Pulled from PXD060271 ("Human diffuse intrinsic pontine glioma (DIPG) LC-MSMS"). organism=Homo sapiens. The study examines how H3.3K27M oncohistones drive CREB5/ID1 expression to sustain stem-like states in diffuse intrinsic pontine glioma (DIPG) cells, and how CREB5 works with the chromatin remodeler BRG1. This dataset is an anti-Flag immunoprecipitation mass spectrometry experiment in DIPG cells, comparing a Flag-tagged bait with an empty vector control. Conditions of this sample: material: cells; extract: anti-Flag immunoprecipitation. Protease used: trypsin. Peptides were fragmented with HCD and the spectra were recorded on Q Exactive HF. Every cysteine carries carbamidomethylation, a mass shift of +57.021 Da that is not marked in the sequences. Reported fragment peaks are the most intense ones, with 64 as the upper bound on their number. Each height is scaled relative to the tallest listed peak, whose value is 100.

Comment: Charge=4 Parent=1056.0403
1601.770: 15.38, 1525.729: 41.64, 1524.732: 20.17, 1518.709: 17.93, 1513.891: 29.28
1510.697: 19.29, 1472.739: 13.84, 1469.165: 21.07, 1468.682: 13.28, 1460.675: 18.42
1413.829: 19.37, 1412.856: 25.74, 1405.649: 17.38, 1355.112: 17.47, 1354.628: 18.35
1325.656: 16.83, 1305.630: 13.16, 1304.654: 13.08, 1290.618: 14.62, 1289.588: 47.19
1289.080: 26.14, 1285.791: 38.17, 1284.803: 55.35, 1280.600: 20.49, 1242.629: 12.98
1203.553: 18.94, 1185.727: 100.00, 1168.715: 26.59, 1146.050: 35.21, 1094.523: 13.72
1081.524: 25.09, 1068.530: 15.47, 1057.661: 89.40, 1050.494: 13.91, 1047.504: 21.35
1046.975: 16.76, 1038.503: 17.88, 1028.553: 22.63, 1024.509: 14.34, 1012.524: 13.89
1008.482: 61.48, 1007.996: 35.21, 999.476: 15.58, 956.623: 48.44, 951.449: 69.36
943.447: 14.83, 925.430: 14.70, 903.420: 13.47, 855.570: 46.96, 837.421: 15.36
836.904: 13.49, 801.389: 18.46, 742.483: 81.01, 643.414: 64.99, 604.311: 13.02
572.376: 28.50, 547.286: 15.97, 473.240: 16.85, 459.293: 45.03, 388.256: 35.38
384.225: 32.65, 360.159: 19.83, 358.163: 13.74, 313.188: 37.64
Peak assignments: y4 at 388.26, y5 +A at 459.29, y6 +L at 572.38, y7 +A at 643.41, y8 +V at 742.48, y9 +L at 855.57, y10 +T at 956.62, y11 +T at 1057.66, y12 +Q at 1185.73, y13 +V at 1284.80, y14 +Q at 1412.86, y15 +T at 1513.89, b3 +AIQ at 313.19, b4 +A at 384.23, b5 +Y at 547.29, b6 +G at 604.31, b12 at 1325.66, b13 +F at 1472.74, b14 +E at 1601.77, b14 2+ at 801.39, b15 2+ +A at 836.90, b17 2+ +ND at 951.45, b18 2+ +L at 1008.00, b19 2+ +F at 1081.52, b20 2+ +E at 1146.05, b21 2+ +N(+0.98) at 1203.55, b23 2+ +GN at 1289.08, b24 2+ +M at 1354.63, b24 3+ at 903.42, b26 2+ +TQ at 1469.17, b27 2+ +V at 1518.71, y12-NH3 at 1168.72, b18-NH3 2+ at 999.48, b23-NH3 2+ at 1280.60, b26-NH3 2+ at 1460.68, b23 2+ 13C at 1289.59
Top hit: AIQAYGMKPHDIFEANDLFEN(+0.98)GNMTQVQTTLVALAGLAK
Assignment confidence: likely, 80%
Alternatives: AIQAYGMKPHDIFEANDLFENGNMTQVQTTLVALAGLAK at M+1, long shot, 10%; AIQAYGMKPHDIFEANDLFENGN(+0.98)MTQVQTTLVALAGLAK, long shot, 5%
Protein: Calponin-3 (CNN3, Q15417)